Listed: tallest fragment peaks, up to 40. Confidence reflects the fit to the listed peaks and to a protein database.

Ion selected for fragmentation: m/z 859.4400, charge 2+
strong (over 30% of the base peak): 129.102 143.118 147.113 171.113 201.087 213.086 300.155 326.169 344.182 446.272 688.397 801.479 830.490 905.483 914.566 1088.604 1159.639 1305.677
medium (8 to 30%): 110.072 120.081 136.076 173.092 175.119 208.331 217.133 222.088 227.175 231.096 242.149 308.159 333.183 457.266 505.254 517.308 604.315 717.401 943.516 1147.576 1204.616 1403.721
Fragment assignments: 175.12 -> y1, 333.18 -> y3, 446.27 -> y4, 688.40 -> y6, 801.48 -> y7, 914.57 -> y8, 1088.60 -> y9, 1159.64 -> y10, 1403.72 -> y12, 129.10 -> a2
Best hit: GVGTDEAC[+71.0371]LIEILASR
Conf.: 90%
Modifications: propionamide on C8
Precursor error: -3.6 ppm
Matched intensity: 27%
Bond coverage: 9 of 15
Residues the ladder does not order: G1-T4, D5-E6, E11-I12, A14-S15

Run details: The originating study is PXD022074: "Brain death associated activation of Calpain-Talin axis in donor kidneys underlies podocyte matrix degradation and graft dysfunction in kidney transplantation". The biological source of the sample is Homo sapiens. Proteins were subjected to digestion with trypsin. Source instrument: Q Exactive HF.